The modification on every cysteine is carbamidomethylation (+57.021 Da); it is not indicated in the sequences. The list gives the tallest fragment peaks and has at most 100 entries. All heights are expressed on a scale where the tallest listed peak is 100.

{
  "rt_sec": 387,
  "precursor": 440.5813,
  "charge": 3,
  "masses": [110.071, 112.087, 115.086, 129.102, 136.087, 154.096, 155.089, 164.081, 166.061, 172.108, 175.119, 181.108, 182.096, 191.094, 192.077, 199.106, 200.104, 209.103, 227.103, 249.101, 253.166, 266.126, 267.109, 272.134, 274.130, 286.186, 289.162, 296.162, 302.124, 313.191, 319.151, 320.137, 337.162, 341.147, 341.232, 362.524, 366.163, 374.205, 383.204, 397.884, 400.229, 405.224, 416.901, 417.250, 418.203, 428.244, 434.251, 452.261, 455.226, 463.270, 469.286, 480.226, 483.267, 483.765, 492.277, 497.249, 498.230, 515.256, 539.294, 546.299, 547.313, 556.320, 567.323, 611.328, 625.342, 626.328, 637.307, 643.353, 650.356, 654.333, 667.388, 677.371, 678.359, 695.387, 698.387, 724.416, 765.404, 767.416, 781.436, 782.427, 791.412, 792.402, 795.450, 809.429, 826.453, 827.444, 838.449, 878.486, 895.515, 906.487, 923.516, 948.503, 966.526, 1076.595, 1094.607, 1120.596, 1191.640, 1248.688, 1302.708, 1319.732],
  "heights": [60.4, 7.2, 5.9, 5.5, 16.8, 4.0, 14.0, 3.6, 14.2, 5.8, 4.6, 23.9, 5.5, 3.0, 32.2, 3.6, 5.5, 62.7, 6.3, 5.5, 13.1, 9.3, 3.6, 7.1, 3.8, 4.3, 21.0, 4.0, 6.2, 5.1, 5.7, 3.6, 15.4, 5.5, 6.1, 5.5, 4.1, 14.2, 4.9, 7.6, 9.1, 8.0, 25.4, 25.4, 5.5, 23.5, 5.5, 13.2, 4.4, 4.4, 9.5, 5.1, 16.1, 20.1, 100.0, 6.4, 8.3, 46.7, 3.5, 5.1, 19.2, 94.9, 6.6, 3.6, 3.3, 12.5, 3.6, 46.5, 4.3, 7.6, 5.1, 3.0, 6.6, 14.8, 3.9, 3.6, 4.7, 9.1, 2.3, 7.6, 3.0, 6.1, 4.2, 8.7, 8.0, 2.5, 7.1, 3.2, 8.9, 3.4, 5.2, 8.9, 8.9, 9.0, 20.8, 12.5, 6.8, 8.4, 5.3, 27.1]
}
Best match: AHQALRPENRK
Confidence: 0.99
Lower-ranked matches: -
PTMs: none
Formula: C55H94N22O16
Monoisotopic mass: 1318.7218 Da
Precursor mass error: +0.2 ppm
Explained intensity: 42%
Bonds covered: 6 of 10
Measured neutral mass: 1318.722 Da
Stretches of unproven order: A4-L5, E8-K11
Peak assignments:
  556.320 y9++
  209.103 b2
  110.071 H immonium
  643.353 y5
  1319.732 p
  416.901 y10+++
  181.108 a2
  1094.607 y9-NH3
  547.313 y9-H2O++
  337.162 b3
  626.328 y5-NH3
  469.286 int(QALR)
  400.229 y6++
  895.515 y7-NH3
  1248.688 y10
  782.427 y6-NH3
  112.087 R-NH3 immonium
  497.249 int(RPEN)
  341.232 int(ALR)
  319.151 b3-H2O
  341.147 int(PEN)
  129.102 y1-H2O
  546.299 y4
  383.204 int(RPE)
  286.186 y2-NH3
  320.137 b3-NH3
  625.342 y5-H2O
  191.094 b2-H2O
  781.436 y6-H2O

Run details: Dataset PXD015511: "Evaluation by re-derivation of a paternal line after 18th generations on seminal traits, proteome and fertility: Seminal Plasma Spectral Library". The sample was obtained from Oryctolagus cuniculus. Recorded for this sample: strain: paternal line R; material: seminal plasma; extract: 1D SDS-PAGE gel slices, in-gel trypsin digest. The peptides result from digestion with trypsin. The data come from TripleTOF 5600.